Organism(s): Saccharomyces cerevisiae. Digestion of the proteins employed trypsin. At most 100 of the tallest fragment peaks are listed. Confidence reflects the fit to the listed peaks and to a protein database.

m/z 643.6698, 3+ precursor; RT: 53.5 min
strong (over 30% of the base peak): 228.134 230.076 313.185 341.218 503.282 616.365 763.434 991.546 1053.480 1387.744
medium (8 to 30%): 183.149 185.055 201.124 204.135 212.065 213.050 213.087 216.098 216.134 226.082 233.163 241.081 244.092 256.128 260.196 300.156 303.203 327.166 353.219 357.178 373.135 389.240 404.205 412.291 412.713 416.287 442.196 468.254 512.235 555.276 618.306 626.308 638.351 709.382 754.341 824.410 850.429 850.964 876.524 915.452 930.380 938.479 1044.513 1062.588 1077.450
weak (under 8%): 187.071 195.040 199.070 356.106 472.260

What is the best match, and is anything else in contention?
DNPSKPDIADIFINELK [0.99]

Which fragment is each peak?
{"y2": 260.20, "y3": 389.24, "y4": 503.28, "y5": 616.37, "y6": 763.43, "y7": 876.52, "y8": 991.55, "y9": 1062.59, "y12": 1387.74, "b2": 230.08, "b7": 754.34, "b10": 1053.48, "b2-H2O": 212.07, "b2-NH3": 213.05, "int DIA": 300.16, "int PSK": 313.19, "int INE": 357.18, "int PDIAD": 512.24, "int PSKPDI": 638.35}

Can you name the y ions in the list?
y2, y3, y4, y5, y6, y7, y8, y9 and y12.

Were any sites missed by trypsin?
No site was missed.

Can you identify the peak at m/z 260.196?
The signal at m/z 260.196 is annotated y2: the last 2 residues (LK), charge 1+.